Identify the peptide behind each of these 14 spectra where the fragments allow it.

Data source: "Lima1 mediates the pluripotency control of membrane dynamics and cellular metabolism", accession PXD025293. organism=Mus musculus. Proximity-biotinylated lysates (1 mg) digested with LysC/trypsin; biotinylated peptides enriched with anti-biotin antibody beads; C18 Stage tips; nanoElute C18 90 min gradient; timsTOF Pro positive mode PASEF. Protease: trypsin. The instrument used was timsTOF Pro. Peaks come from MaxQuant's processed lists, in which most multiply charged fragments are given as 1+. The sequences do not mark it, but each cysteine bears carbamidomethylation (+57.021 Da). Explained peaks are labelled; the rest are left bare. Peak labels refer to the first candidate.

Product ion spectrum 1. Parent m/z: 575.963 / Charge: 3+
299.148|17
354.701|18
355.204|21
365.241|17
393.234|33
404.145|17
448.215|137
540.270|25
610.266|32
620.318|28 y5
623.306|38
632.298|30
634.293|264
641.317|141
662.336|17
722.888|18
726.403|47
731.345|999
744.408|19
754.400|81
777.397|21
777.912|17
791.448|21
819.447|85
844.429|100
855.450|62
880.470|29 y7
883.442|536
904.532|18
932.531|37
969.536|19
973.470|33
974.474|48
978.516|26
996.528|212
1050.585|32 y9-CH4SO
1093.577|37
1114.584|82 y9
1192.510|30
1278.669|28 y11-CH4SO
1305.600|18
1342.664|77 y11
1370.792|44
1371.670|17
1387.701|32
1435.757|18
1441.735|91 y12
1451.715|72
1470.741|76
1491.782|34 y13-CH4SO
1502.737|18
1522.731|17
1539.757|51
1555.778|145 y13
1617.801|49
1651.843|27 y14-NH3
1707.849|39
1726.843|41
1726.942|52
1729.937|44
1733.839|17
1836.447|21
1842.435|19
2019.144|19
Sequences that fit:
1) GLNVNNPHFLIM[Oxidation]QGR (55%)
Observed mass: 1724.867 Da

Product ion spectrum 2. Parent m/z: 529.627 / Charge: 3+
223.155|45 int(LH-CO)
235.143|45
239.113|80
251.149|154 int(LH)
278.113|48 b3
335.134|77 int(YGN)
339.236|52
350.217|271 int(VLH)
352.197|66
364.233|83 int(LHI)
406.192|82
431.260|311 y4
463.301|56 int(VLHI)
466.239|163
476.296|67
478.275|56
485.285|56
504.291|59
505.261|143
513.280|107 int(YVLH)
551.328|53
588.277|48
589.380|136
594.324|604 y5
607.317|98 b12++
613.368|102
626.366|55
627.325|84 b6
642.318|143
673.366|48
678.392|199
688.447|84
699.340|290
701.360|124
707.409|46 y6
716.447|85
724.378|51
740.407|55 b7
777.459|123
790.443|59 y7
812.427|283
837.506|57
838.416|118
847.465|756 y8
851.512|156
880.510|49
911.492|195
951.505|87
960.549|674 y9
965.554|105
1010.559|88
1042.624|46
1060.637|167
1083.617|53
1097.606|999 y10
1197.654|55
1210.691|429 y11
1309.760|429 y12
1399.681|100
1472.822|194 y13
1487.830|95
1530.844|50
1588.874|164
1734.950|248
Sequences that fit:
1) GGYVLHIGT[Dehydrated]IYGNLK (90%)
Bonds covered: 11 of 14
Protein match: Alanine--tRNA ligase, cytoplasmic (Aars1, Q8BGQ7)
Observed mass: 1585.859 Da

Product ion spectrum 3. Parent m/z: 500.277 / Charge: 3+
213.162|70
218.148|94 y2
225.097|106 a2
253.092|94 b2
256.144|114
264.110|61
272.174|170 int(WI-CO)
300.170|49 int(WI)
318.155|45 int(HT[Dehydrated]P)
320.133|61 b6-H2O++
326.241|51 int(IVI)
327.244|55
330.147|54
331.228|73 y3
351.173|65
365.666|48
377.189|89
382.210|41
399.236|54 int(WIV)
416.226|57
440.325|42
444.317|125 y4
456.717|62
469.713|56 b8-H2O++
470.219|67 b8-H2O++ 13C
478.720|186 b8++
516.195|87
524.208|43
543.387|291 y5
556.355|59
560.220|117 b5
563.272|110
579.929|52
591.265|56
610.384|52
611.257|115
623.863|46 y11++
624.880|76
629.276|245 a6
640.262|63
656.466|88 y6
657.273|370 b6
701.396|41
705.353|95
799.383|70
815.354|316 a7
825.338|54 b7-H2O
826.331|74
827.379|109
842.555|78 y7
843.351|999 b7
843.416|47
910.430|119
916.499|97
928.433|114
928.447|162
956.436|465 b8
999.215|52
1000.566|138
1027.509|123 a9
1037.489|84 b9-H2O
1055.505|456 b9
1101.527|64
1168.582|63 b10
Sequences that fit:
1) DHSHT[Dehydrated]PWIVIIAK (50%)
2) DHS[Dehydrated]HTPWIVIIAK (35%)
The doubt is over which residue is modified.
Protein match: NEDD8-activating enzyme E1 regulatory subunit (Nae1, Q8VBW6)
Observed mass: 1497.809 Da

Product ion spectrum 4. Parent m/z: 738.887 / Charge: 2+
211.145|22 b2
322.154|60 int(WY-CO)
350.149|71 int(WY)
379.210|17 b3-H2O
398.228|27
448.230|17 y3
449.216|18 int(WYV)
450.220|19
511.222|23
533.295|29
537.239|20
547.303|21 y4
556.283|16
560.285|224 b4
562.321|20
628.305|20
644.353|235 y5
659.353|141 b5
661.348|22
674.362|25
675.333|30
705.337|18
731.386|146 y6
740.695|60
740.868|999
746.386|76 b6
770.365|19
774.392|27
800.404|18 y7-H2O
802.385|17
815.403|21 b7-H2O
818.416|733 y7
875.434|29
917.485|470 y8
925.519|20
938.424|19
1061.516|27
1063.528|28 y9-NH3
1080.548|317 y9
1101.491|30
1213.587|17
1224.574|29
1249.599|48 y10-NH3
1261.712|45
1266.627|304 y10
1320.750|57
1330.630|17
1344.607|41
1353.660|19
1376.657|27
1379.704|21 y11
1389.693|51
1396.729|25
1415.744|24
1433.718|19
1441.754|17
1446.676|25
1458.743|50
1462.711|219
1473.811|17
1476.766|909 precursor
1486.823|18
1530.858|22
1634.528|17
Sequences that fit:
1) PIWYVSSPVCLR (99%)
Bonds covered: 9 of 11
Protein match: F-box only protein 15 (Fbxo15, Q9QZN0)
Observed mass: 1475.759 Da

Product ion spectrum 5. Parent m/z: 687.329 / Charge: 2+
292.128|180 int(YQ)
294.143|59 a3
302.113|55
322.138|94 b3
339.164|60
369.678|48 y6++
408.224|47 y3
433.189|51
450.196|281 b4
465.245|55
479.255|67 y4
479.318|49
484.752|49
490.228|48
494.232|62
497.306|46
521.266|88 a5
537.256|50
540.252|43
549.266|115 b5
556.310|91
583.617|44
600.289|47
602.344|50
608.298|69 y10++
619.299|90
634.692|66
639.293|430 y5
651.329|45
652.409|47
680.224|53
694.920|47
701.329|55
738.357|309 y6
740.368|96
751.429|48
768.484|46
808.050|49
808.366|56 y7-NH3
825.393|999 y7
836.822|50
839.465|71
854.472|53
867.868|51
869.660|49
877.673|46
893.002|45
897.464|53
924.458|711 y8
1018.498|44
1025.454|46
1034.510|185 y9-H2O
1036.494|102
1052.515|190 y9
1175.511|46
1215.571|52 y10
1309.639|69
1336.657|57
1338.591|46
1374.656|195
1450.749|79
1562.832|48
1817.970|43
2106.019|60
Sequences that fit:
1) SAYQVSVCAFNK (99%)
Bonds covered: 8 of 11
Observed mass: 1372.643 Da

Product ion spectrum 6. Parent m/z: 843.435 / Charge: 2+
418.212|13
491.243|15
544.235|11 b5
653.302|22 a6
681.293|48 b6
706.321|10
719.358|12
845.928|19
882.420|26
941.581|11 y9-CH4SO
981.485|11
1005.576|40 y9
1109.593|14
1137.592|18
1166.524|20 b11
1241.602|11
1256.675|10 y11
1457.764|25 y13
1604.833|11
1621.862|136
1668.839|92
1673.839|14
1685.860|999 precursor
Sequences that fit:
1) DLSNNHPLGM[Oxidation]AIFLK (90%)
Bonds covered: 5 of 14
Protein match: Fatty acid synthase (Fasn, P19096)
Observed mass: 1684.855 Da

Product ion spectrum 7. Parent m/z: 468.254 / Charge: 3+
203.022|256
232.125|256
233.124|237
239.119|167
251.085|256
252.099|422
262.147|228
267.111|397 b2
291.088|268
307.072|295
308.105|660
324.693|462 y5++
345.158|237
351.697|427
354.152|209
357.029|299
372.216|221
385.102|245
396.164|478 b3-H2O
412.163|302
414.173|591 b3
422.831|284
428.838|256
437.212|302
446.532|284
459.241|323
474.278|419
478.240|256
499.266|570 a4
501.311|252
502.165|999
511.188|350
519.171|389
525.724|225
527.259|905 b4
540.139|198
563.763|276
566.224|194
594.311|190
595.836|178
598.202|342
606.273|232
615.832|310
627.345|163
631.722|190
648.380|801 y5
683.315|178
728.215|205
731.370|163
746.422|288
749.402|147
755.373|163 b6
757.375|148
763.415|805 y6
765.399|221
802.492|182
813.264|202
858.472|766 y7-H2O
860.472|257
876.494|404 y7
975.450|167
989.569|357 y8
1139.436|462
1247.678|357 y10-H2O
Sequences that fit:
1) HEFILDTRPFK (99%)
Bonds covered: 5 of 10
Protein match: Glycine dehydrogenase (decarboxylating), mitochondrial (Gldc, Q91W43)
Observed mass: 1401.740 Da

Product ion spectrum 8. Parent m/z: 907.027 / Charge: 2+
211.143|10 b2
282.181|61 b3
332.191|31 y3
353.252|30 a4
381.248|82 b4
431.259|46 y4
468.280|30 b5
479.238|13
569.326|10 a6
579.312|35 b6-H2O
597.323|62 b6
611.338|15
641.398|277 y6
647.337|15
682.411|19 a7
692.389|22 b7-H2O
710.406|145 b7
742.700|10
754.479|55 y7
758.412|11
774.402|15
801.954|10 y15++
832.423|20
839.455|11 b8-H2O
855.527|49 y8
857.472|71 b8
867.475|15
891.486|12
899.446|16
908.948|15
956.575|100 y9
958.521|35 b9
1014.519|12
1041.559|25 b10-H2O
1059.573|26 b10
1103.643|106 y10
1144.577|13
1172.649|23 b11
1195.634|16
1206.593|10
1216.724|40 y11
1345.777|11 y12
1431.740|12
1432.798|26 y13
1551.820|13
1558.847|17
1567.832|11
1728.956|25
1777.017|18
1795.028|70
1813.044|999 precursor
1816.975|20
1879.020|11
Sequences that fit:
1) PIAVSELFTTLPIVQGK (99%)
Bonds covered: 12 of 16
Protein match: Ribonuclease P protein subunit p30 (Rpp30, O88796)
Observed mass: 1812.039 Da

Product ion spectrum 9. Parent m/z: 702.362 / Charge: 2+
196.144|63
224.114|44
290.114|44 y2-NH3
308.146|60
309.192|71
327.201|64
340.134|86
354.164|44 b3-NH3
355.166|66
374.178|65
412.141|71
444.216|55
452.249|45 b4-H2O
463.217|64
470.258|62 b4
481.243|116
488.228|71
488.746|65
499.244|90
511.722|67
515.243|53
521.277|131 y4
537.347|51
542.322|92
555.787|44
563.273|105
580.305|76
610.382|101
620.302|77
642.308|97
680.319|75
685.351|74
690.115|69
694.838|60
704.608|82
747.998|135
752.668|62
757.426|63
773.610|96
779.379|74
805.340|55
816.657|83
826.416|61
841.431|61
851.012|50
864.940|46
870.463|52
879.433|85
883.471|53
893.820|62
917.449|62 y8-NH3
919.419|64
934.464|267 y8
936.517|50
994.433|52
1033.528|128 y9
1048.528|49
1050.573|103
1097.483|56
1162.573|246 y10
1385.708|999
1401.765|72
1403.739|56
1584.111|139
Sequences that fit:
1) QLEVGNELTLCK (90%)
Bonds covered: 4 of 11
Observed mass: 1402.709 Da

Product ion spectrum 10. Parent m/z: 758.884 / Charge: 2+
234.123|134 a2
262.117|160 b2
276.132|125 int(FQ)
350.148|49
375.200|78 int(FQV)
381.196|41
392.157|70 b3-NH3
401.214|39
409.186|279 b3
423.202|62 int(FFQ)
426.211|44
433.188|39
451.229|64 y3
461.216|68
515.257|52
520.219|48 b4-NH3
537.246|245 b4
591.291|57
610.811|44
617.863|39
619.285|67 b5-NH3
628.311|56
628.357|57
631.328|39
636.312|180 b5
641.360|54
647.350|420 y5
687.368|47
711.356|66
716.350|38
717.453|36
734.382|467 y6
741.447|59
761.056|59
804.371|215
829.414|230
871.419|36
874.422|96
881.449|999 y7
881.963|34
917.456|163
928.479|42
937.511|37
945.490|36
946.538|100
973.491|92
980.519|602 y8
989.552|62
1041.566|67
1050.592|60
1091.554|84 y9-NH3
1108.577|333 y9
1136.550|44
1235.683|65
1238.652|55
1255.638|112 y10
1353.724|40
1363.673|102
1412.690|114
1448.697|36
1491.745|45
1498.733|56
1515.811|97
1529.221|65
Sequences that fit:
1) NFFQVFSPVFER (99%)
Bonds covered: 7 of 11
Protein match: DnaJ homolog subfamily C member 2 (Dnajc2, P54103)
Observed mass: 1515.753 Da

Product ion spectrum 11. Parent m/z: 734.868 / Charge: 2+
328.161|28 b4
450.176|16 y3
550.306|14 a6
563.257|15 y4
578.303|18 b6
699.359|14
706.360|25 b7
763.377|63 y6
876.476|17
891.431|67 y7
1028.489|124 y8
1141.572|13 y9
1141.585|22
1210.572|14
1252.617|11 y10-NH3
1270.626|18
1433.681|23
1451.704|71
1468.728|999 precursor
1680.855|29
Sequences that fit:
1) AGAQIHQSLLCDR (99%)
Bonds covered: 6 of 12
Protein match: Translation initiation factor eIF2B subunit epsilon (Eif2b5, Q8CHW4)
Observed mass: 1467.721 Da

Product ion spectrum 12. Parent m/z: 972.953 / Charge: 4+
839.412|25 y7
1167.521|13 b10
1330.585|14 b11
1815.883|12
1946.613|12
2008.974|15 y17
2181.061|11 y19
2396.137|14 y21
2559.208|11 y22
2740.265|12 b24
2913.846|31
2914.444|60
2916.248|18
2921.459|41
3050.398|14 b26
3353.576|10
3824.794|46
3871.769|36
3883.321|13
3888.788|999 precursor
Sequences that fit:
1) SM[Oxidation]HYGHDPLLYYSQTAGHILSSQHFYPQHSSQR (60%)
Observed mass: 3887.783 Da

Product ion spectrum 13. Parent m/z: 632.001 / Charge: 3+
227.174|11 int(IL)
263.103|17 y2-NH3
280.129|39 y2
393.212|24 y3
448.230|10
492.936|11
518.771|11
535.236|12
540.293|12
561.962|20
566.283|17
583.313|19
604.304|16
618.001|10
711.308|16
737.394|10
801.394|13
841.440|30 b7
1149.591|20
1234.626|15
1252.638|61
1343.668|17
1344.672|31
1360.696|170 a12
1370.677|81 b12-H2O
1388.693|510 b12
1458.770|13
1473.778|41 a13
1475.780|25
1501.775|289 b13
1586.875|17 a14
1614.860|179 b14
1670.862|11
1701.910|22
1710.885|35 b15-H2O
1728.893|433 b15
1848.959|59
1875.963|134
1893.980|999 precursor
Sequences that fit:
1) RRPVMSNHTATHILNF (55%)
Observed mass: 1892.981 Da

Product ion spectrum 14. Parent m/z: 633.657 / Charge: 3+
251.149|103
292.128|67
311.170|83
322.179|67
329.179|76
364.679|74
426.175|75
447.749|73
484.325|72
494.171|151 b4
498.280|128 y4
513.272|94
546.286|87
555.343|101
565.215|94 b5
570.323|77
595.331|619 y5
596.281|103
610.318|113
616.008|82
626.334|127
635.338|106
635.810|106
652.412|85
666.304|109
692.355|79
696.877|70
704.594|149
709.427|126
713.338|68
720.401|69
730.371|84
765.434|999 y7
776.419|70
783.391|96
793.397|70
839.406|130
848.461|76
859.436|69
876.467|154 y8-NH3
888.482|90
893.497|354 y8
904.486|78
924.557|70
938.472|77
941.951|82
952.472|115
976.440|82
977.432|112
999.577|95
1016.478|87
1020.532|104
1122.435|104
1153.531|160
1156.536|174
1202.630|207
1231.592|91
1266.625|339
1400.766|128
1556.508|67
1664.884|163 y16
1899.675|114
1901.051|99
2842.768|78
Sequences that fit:
1) SM[Oxidation]CVALGASIQGLPSHVR (90%)
Bonds covered: 7 of 17
Protein match: Perilipin-3 (Plin3, Q9DBG5)
Observed mass: 1897.949 Da